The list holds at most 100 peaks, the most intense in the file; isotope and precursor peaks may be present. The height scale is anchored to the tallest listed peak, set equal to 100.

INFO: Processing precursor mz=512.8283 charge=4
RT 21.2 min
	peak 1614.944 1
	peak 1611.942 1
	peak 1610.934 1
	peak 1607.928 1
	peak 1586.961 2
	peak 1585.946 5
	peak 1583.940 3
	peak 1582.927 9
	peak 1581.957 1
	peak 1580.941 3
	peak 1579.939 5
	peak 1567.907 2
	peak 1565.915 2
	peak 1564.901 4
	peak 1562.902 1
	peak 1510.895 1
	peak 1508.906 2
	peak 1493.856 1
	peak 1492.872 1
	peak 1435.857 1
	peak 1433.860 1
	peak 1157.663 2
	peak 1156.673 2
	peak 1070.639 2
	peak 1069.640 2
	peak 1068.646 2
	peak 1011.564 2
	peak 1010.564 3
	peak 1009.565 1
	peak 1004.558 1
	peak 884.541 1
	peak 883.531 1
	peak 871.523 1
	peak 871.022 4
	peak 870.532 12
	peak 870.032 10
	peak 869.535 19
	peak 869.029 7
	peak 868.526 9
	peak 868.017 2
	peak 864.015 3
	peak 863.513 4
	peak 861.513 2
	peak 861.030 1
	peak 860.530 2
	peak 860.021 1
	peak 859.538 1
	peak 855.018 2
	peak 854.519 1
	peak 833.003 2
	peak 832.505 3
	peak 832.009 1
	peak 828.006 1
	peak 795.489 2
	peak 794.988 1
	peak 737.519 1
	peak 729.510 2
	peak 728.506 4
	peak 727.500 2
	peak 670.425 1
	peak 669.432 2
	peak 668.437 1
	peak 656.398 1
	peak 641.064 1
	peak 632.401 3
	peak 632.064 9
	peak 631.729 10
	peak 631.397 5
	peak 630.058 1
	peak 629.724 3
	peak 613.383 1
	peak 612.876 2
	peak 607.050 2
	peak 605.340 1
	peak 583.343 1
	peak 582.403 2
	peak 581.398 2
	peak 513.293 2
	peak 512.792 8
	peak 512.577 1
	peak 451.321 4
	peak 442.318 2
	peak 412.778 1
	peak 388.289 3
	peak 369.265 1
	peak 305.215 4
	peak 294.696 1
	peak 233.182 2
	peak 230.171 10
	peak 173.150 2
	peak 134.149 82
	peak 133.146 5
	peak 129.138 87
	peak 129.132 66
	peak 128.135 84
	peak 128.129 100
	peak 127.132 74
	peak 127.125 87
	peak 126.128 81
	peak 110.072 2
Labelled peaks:
128.129: reporter
127.125: reporter
129.138: reporter
128.135: reporter
134.149: reporter
126.128: reporter
127.132: reporter
129.132: reporter
133.146: reporter
1579.939: b6-H2O
305.215: cleaved tag
451.321: y1
1580.941: b6-H2O iso1
442.318: y2 2+
612.876: y5 2+
1581.957: b6-H2O iso2
583.343: b5 2+
613.383: y5 2+ iso1
369.265: b1 2+
737.519: b1
656.398: y6 2+
412.778: b2 2+
Best match: (tmtpro)-K(tmtpro)SPEDK(tmtpro)K(tmtpro) [0.90]
Modified residues: a TMTpro tag on the N-terminus, a TMTpro tag on K1, a TMTpro tag on K6 and a TMTpro tag on K7
Precursor mass error: +2.8 ppm
Share of listed intensity explained: 74%
Bonds covered: 4 of 6
From protein: SH3 and multiple ankyrin repeat domains protein 3 (Shank3, Q4ACU6)
Residues: 1187-1193
Taxon: Mus musculus
Measured neutral mass: 2047.284 Da

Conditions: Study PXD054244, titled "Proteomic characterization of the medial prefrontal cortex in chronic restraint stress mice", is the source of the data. The sample material stems from Mus musculus. Experimental condition: material: medial prefrontal cortex. The protein sample was treated with trypsin for digestion. Acquisition was done on Orbitrap Fusion Lumos.